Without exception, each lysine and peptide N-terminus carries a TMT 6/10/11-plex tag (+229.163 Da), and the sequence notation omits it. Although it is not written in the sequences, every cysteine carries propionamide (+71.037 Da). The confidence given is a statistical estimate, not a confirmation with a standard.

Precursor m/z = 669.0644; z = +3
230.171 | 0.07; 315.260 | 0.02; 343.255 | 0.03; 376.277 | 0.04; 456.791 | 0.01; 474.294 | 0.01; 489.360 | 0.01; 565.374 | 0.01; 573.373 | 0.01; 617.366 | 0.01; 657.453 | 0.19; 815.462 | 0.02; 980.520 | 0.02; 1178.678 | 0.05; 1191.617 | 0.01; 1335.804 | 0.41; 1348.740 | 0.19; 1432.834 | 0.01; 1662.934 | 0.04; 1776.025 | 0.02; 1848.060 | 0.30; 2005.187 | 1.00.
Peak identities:
| m/z | ion |
|---|---|
| 2005.187 | prec |
| 1348.740 | b7 |
| 657.453 | y4 |
| 230.171 | intact tag |
| 1662.934 | y10 |
| 376.277 | y1 |
| 343.255 | b1 |
| 315.260 | a1 |
| 815.462 | b10++ |
| 565.374 | y6++ |
| 617.366 | b6++ |
| 474.294 | b2 |
| 1432.834 | y8 |
| 489.360 | y2 |
| 573.373 | b3 |
Assignment: IMVCEKDPALK
Estimated confidence: very high, 99%
Mass error: -0.3 ppm
Explained intensity: 67%
Bond coverage: 8 of 10

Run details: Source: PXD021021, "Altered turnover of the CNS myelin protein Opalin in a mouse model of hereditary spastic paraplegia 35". organism=Mus musculus. Conditions of this sample: material: brain myelin; mixed conditions: wild type and FA2H knockout at 6, 13 and 17 months. The protease here was trypsin. Measured on LTQ Orbitrap Velos. These are deconvoluted peaks, so an ion of higher charge, the precursor included, can appear at its 1+ m/z.